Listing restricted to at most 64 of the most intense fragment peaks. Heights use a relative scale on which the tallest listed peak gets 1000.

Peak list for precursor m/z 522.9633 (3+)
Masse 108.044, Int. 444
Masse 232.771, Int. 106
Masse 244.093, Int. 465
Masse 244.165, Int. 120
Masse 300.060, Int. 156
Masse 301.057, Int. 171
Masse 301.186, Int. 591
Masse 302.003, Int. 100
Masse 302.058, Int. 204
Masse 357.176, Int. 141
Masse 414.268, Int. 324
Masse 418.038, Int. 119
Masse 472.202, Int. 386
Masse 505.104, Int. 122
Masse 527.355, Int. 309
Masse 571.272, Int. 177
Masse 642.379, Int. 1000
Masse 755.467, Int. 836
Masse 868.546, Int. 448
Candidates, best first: {"NEIDVQLLDLLGPK": "99%"}
PTMs: none | Elemental formula: C70H119N17O23 | Theoretical neutral mass: 1565.8665 Da | Precursor mass error: +1.0 ppm | Intensity explained: 77% | Bonds covered: 11 of 13 | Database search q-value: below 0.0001 | Source protein: glutamine--tRNA ligase (NEZAVI_LOCUS9727, A0A9P0HEG5) | Residues: 165-178
Interpreted peaks: 244.165 [y2] | 301.186 [y3] | 414.268 [y4] | 527.355 [y5] | 642.379 [y6] | 755.467 [y7] | 868.546 [y8] | 244.093 [b2] | 357.176 [b3] | 472.202 [b4] | 571.272 [b5]

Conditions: Species sampled: Nezara viridula. Salivary gland proteomes of two phytophagous stink bugs, the invasive brown marmorated stink bug and the native southern green stink bug, were characterised by LC-MS/MS to compare salivary protein functions relevant to plant-insect interactions. This part of the dataset holds the southern green stink bug sample. Conditions of this sample: material: salivary glands; sex and stage: mature female; extract: soluble protein extract, trypsin digest. Digestion protease: trypsin. Data were collected on Q Exactive Plus.